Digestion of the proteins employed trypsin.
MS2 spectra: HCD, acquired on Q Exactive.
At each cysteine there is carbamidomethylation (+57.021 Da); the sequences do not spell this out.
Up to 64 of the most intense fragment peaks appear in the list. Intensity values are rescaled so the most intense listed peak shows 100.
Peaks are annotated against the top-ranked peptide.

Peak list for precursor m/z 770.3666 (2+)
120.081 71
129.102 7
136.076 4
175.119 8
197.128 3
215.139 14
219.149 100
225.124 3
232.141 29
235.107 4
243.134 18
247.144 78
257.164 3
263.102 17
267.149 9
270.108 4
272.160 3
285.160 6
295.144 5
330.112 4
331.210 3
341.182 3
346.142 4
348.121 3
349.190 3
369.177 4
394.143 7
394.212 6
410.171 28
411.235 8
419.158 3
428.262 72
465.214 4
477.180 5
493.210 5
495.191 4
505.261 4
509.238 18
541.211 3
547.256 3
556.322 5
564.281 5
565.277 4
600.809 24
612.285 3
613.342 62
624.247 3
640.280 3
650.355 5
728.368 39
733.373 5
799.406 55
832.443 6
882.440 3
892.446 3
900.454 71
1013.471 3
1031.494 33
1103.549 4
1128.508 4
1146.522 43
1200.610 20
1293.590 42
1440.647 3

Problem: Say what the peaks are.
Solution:
175.12: y1 +R
232.14: y2 +G
331.21: y3 +V
428.26: y4 +P
556.32: y5 +Q
613.34: y6 +G
728.37: y7 +D
799.41: y8 +A
900.45: y9 +T
1031.49: y10 +M
1146.52: y11 +D
1293.59: y12 +F
1440.65: y13 +F
247.14: b2 +VF
394.21: b3 +F
509.24: b4 +D
640.28: b5 +M
411.24: y4-NH3
882.44: y9-H2O
1128.51: y11-H2O
219.15: a2
612.29: a5
197.13: int PV
235.11: int FD-CO
263.10: int FD
267.15: int FF-CO
295.14: int FF
330.11: int DMT-H2O
348.12: int DMT
394.14: int FDM
410.17: int FFD
419.16: int DMTA
495.19: int FDMT
541.21: int FFDM
120.08: imm F

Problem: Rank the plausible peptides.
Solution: VFFDMTADGQPVGR (0.99)

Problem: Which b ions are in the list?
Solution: b2, b3, b4 and b5.

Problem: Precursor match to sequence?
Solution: The calculated m/z comes out at 770.3667, for an error of -0.1 ppm.

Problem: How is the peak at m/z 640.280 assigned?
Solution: m/z 640.280: b5, the first 5 residues (VFFDM), charge 1+.